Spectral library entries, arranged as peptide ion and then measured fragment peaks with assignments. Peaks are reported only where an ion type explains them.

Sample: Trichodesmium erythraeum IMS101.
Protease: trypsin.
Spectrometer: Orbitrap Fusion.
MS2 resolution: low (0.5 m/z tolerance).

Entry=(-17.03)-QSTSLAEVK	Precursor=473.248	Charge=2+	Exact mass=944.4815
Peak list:
	147.03 | 33 [y_1]
	171.07 | 12 [a_2]
	228.12 | 12 [y_2-H2O]
	246.20 | 53 [y_2]
	272.04 | 10 [a_3]
	282.09 | 29 [b_3-H2O]
	357.15 | 30 [y_3-H2O]
	369.04 | 45 [b_4-H2O]
	370.09 | 11 [b_4-H2O iso1]
	375.15 | 19 [y_3]
	446.15 | 100 [y_4]
	447.16 | 21 [y_4 iso1]
	559.23 | 47 [y_5]
	646.26 | 39 [y_6]
	647.30 | 17 [y_6 iso1]
Reliability: very high

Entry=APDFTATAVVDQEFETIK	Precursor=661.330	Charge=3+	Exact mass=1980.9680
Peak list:
	147.04 | 31 [y_1]
	169.04 | 25 [b_2]
	343.11 | 24 [y_3-H2O]
	361.15 | 63 [y_3]
	472.20 | 24 [y_4-H2O]
	490.16 | 33 [y_4]
	514.15 | 29 [b_5-H2O]
	532.18 | 46 [b_5]
	585.17 | 29 [b_6-H2O]
	637.27 | 78 [y_5]
	638.27 | 30 [y_5 iso1]
	686.25 | 62 [b_7-H2O]
	704.24 | 34 [b_7]
	747.20 | 22 [b_14++ or a_8]
	757.28 | 65 [b_8-H2O]
	758.22 | 36 [b_8-H2O iso1]
	766.30 | 56 [y_6]
	775.27 | 79 [b_8]
	776.24 | 36 [b_8 iso1]
	856.34 | 25 [b_9-H2O]
	894.35 | 26 [y_7]
	1009.41 | 100 [y_8]
	1010.34 | 62 [y_8 iso1]
	1108.45 | 24 [y_9]
Reliability: very high

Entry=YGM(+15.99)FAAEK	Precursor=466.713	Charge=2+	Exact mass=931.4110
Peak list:
	129.00 | 55 [y_1-H2O]
	147.06 | 60 [y_1]
	193.12 | 33 [a_2]
	220.98 | 30 [b_2]
	258.11 | 41 [y_2-H2O]
	276.10 | 80 [y_2]
	347.21 | 57 [y_3]
	368.02 | 21 [b_3]
	401.23 | 24 [y_4-NH3]
	418.13 | 69 [y_4]
	565.28 | 100 [y_5]
	566.29 | 30 [y_5 iso1]
	769.30 | 74 [y_7]
	770.34 | 32 [y_7 iso1]
Reliability: very high